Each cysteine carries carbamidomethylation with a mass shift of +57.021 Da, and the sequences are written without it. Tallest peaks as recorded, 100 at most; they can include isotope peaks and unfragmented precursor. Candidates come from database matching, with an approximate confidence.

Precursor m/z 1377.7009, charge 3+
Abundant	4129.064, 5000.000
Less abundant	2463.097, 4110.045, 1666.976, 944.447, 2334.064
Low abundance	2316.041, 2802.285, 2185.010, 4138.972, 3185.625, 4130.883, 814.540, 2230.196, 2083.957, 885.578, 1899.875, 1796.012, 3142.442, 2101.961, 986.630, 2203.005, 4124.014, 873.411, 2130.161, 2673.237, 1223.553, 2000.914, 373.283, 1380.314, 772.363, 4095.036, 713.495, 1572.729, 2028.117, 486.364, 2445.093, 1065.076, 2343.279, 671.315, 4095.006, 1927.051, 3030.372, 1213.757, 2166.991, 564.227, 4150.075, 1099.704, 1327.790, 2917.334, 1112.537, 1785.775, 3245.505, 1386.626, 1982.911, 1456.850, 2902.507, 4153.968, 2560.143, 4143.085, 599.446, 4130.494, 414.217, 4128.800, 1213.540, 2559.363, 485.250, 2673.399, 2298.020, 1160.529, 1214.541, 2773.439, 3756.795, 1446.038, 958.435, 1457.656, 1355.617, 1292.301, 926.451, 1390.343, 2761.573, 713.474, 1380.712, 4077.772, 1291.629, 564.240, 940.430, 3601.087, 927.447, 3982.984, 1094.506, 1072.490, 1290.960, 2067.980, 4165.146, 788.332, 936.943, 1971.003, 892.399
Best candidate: HLYAGESTATTDQPDSQLATTM(ox)EPLENNLTATNLLLLK (confidence 75%); or HLYAGESTATTDQP(ox)DSQLATTMEPLENNLTATNLLLLK (confidence 10%)
Positional isomers that this scan does not fully resolve.
Assigned peaks, assuming the first: {"373.283": "y3", "414.217": "b3", "485.250": "b4", "486.364": "y4", "599.446": "y5", "671.315": "b6", "713.495": "y6", "814.540": "y7", "885.578": "y8", "958.435": "b18²⁺", "986.630": "y9", "1099.704": "y10", "1213.757": "y11", "1327.790": "y12", "1456.850": "y13", "1666.976": "y15", "1785.775": "b17-NH3", "1796.012": "y16"}

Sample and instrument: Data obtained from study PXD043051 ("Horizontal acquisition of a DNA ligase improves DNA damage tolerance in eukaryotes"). The sample analysed here came from Adineta vaga. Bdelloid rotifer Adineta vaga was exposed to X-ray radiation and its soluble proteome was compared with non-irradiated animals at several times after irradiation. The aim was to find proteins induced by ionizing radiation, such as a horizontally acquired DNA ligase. Conditions of this sample: material: whole animal soluble protein extract. Digest: trypsin. Measured on timsTOF Pro.